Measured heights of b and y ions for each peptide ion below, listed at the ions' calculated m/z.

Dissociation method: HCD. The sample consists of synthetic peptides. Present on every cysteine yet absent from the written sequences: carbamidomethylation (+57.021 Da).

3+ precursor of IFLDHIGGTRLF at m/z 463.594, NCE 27
166.086, 96% (y1);
261.160, 11% (b2);
279.170, 8% (y2);
450.756, 19% (y8++);
508.270, 14% (y9++);
555.806, 15% (b10++);
564.812, 63% (y10++);
626.330, 14% (b5);
638.346, 100% (y11++);
650.362, 54% (y6);
763.446, 17% (y7)

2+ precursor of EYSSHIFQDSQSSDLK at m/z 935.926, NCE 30
147.113, 28% (y1);
260.197, 51% (y2);
462.256, 12% (y4);
549.288, 29% (y5);
604.236, 44% (b5);
702.841, 12% (y12++);
717.320, 55% (b6);
764.378, 36% (y7);
789.873, 11% (y14++);
864.389, 13% (b7);
879.405, 27% (y8);
992.447, 9% (b8);
1007.464, 27% (y9);
1107.474, 10% (b9);
1154.532, 100% (y10);
1267.616, 41% (y11)

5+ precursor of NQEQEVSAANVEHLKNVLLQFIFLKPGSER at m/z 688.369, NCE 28
175.119, 22% (y1);
243.109, 58% (b2);
273.138, 16% (y5++);
337.185, 5% (y6++);
372.151, 24% (b3);
448.215, 7% (y4);
467.261, 10% (y8++);
500.210, 11% (b4);
523.803, 13% (y9++);
545.268, 100% (y5);
597.338, 26% (y10++);
629.253, 36% (b5);
661.367, 34% (y11++);
673.363, 30% (y6);
713.753, 11% (y18+++);
717.909, 28% (y12++);
728.321, 7% (b6);
756.767, 15% (y19+++);
774.451, 26% (y13++);
786.447, 26% (y7);
789.790, 10% (y20+++);
827.804, 30% (y21+++);
851.483, 32% (y22+++);
875.162, 37% (y23+++);
881.007, 12% (y15++);
904.173, 73% (y24+++);
933.515, 39% (y8);
937.196, 13% (y25+++);
945.054, 9% (y16++);
980.210, 11% (y26+++);
1046.599, 11% (y9);
1070.125, 7% (y18++);
1134.647, 7% (y19++);
1193.668, 9% (y10);
1321.726, 5% (y11)

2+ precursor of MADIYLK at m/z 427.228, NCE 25
147.113, 8% (y1);
203.085, 20% (b2);
260.197, 9% (y2);
318.112, 6% (b3);
423.260, 11% (y3);
431.196, 1% (b4);
536.344, 13% (y4);
594.259, 1% (b5);
651.371, 63% (y5);
722.408, 100% (y6)

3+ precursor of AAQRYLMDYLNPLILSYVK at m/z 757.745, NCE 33
136.074, 57% (immonium Y);
147.113, 24% (y1);
246.181, 9% (y2);
409.245, 7% (y3);
466.794, 29% (y8++);
475.232, 12% (b8++);
496.277, 15% (y4);
590.305, 8% (b5);
609.361, 27% (y5);
703.389, 11% (b6);
722.445, 31% (y6);
834.429, 12% (b7);
835.529, 11% (y7);
932.582, 76% (y8);
949.456, 100% (b8);
1046.625, 29% (y9);
1112.519, 70% (b9);
1225.603, 22% (b10);
1339.646, 31% (b11)

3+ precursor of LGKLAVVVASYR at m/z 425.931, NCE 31
171.113, 10% (b2);
175.119, 23% (y1);
298.164, 1% (y5++);
299.208, 5% (b3);
338.182, 6% (y2);
412.292, 7% (b4);
425.214, 52% (y3);
483.329, 10% (b5);
496.251, 100% (y4);
582.397, 45% (b6);
595.320, 65% (y5);
681.466, 31% (b7);
694.388, 10% (y6);
780.534, 1% (b8);
864.494, 2% (y8)

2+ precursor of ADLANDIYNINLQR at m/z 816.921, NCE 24
175.119, 25% (y1);
187.071, 19% (b2);
300.155, 38% (b3);
303.178, 18% (y2);
371.193, 21% (b4);
416.262, 14% (y3);
485.235, 8% (b5);
530.305, 33% (y4);
600.262, 19% (b6);
643.389, 11% (y5);
713.346, 20% (b7);
757.432, 39% (y6);
920.495, 100% (y7);
1033.579, 29% (y8);
1148.606, 22% (y9);
1262.649, 42% (y10);
1333.686, 96% (y11)

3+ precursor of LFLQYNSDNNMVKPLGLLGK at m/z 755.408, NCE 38
147.113, 18% (y1);
204.134, 50% (y2);
244.166, 1% (y5++);
261.160, 100% (b2);
317.218, 33% (y3);
374.244, 8% (b3);
413.281, 2% (y8++);
430.302, 7% (y4);
487.324, 19% (y5);
502.302, 2% (b4);
585.357, 2% (y11++);
600.408, 6% (y6);
642.379, 2% (y12++);
697.461, 77% (y7);
699.892, 2% (y13++);
743.408, 4% (y14++);
800.430, 4% (y15++);
825.556, 27% (y8);
881.961, 4% (y16++);
924.624, 14% (y9);
1055.665, 7% (y10);
1169.708, 3% (y11);
1283.750, 4% (y12);
1398.777, 3% (y13);
1485.809, 3% (y14)

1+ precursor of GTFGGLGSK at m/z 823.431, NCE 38
147.113, 56% (y1);
159.076, 19% (b2);
234.145, 52% (y2);
291.166, 100% (y3);
363.166, 20% (b4);
404.250, 25% (y4);
461.272, 23% (y5);
518.293, 32% (y6);
665.362, 30% (y7)

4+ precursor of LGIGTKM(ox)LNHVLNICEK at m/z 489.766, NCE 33
147.113, 26% (y1);
171.113, 33% (b2);
276.155, 11% (y2);
341.218, 6% (b4);
436.186, 47% (y3);
505.599, 2% (y12+++);
506.766, 13% (y8++);
539.281, 2% (y13+++);
541.295, 9% (b10++);
549.270, 18% (y4);
558.289, 14% (y14+++);
563.787, 2% (y9++);
590.829, 5% (b11++);
595.983, 5% (y15+++);
614.990, 17% (y16+++);
620.329, 8% (y10++);
663.313, 38% (y5);
693.847, 11% (y11++);
704.392, 8% (b13++);
757.895, 5% (y12++);
776.397, 100% (y6);
808.418, 4% (y13++);
830.480, 2% (b8);
836.929, 25% (y14++);
875.466, 26% (y7);
944.523, 4% (b9);
1012.524, 8% (y8);
1126.567, 2% (y9)